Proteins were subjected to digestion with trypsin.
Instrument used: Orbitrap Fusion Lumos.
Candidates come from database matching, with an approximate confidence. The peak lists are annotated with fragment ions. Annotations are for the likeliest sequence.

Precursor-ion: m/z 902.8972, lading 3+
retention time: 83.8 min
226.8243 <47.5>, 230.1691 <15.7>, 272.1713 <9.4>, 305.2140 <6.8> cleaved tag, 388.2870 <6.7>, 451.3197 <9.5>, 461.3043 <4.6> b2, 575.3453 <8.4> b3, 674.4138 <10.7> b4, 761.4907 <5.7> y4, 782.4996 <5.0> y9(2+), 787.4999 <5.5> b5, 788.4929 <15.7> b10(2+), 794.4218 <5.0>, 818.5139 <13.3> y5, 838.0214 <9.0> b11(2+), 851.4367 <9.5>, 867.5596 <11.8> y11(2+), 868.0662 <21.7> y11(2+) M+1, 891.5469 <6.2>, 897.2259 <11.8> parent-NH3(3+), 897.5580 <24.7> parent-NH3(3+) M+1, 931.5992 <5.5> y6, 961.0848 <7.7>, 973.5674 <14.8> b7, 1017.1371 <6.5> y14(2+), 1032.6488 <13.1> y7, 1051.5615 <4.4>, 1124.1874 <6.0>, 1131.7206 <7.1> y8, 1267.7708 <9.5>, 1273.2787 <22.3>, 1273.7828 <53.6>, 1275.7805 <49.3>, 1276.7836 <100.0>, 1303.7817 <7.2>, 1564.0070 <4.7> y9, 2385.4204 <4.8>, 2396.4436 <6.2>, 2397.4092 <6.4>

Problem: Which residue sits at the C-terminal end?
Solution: R = arginine.

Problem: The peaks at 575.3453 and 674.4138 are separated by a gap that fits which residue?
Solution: The residue mass of valine (V) is 99.0684, which matches the gap of 99.0685.

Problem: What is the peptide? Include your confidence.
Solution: (tmtpro)-GVNVLADAVK(tmtpro)VTLGPK(tmtpro)GR 0.99

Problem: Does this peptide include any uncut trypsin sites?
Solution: The chain stayed uncut after K10 and K16, which makes 2.

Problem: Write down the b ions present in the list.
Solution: b2, b3, b4, b5, b7, b10 and b11.